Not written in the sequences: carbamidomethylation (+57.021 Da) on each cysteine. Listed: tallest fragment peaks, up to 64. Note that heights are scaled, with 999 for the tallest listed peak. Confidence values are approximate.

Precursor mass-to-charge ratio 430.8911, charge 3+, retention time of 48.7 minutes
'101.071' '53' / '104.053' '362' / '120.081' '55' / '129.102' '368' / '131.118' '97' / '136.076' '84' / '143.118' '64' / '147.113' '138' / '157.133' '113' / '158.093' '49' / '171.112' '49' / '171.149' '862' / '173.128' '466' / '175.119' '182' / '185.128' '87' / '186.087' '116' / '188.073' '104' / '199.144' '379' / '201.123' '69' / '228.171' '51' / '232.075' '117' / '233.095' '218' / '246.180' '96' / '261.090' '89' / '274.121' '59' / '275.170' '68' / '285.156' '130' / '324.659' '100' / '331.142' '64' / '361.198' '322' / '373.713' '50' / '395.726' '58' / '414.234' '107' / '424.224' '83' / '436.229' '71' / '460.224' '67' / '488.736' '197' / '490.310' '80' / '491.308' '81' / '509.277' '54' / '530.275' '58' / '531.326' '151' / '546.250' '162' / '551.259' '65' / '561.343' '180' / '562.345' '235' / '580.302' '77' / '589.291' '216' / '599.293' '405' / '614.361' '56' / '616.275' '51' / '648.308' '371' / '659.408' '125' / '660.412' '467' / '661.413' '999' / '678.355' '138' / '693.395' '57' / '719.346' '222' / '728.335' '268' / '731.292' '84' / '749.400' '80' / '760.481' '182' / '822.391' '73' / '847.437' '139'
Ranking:
- ICAVKAPGFGDR (probable, 90%)
Modifications: only the fixed ones
Molecular formula: C56H91N17O16S
Monoisotopic mass: 1289.6550 Da
Precursor error: -2.8 ppm
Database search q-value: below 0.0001
Peak identities: 120.081 imm. F, 158.093 y1-NH3, 175.119 y1, 274.121 b2, 324.659 y6 2+, 424.224 y8 2+, 509.277 y10 2+, 551.259 y5, 589.291 y11 2+, 648.308 y6, 719.346 y7, 847.437 y8

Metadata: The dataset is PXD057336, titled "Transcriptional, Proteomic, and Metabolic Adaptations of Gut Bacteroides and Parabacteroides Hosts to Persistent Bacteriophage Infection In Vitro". Digestion enzyme: trypsin. The instrument was Orbitrap Exploris 480, and the fragmentation method was HCD.